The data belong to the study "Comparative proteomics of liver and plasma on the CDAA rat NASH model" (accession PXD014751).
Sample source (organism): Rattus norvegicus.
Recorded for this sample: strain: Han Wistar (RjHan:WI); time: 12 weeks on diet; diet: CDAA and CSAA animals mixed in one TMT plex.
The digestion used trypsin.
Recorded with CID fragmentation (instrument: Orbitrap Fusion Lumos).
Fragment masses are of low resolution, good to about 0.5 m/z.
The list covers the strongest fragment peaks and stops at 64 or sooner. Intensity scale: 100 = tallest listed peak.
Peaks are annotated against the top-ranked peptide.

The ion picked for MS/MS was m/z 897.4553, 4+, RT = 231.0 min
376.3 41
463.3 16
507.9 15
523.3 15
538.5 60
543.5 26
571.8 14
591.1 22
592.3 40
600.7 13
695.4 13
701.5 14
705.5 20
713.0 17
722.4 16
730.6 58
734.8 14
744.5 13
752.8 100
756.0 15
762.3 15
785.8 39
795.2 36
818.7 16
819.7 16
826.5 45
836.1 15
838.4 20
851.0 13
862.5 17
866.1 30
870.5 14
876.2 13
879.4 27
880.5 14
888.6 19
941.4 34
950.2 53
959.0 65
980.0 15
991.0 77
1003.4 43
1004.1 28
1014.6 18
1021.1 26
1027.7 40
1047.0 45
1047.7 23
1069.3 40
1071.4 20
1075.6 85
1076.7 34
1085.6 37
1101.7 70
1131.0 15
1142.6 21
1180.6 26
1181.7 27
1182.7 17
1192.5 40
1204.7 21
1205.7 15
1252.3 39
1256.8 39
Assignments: 376.3 y1, 463.3 y2, 592.3 y3, 705.5 y4, 818.7 y5, 1075.6 y7, 538.5 y7(2+), 1204.7 y8, 836.1 y12(2+), 1131.0 y17(2+), 701.5 b5, 1014.6 b8, 1085.6 b9, 866.1 b15(2+), 959.0 b17(2+), 1069.3 b19(2+), 1192.5 b21(2+), 1256.8 b22(2+), 1181.7 b11-H2O, 950.2 b17-H2O(2+), 1142.6 b10 or b20(2+), 1076.7 y7 M+1, 1182.7 b11-H2O M+1, 1205.7 y8 M+1
Suggested sequence: [+229.1629]-SSPSLSILAGGQC[+57.0215]NESVGYFVEPC[+57.0215]IIESK[+229.1629] (prob. 90%)
Modified residues: a TMT 6/10/11-plex tag on the N-terminus, carbamidomethylation on C13, carbamidomethylation on C24 and a TMT 6/10/11-plex tag on K29
Precursor mass error: -5.0 ppm
Intensity explained: 41%
Residues whose order the peaks leave open: S1-L5, S6-L8, G10-Q12, C13-E15, S16-V17, G18-Y19, F20-V21, P23-C24